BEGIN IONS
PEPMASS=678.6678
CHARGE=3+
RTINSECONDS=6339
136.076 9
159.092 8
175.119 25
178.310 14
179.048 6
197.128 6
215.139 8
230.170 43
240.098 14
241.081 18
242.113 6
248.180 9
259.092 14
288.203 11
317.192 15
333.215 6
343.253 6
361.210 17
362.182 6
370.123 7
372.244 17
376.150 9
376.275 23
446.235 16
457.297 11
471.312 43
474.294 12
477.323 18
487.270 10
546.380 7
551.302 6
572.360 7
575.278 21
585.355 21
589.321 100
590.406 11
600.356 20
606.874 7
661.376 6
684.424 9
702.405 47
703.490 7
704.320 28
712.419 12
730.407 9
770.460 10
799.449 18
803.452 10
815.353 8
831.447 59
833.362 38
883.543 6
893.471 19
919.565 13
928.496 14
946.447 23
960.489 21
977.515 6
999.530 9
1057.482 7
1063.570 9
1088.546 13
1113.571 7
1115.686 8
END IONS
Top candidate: (tmt)-MLDLEEQLEEEEAAR
Posterior probability: 99%
PTMs: a TMT 6/10/11-plex tag on the N-terminus | Elemental formula: C82[13C]4H141N20[15N]O33S | Theoretical neutral mass: 2032.9826 Da | Precursor error: -0.5 ppm | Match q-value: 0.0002 | From protein: Myosin-11 (Myh11, O08638) | Species: Mus musculus | Precursor neutral mass: 2032.982 Da | Termini: one end was not made by the enzyme
What each peak is:
175.119,y1
230.170,intact tag
241.081,internal EE-H2O
259.092,internal EE
317.192,y3
333.215,a1
361.210,b1
446.235,y4
474.294,b2
575.278,y5
589.321,b3
702.405,b4
704.320,y6
803.452,a5
815.353,y7-H2O
831.447,b5
833.362,y7
946.447,y8
960.489,b6
1057.482,y9-NH3
1088.546,b7

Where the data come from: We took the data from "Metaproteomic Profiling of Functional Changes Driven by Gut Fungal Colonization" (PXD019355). This one is from Mus musculus. Experimental condition: material: jejunal tissue. enzyme=trypsin. Spectra were recorded on Orbitrap Fusion Lumos using HCD fragmentation.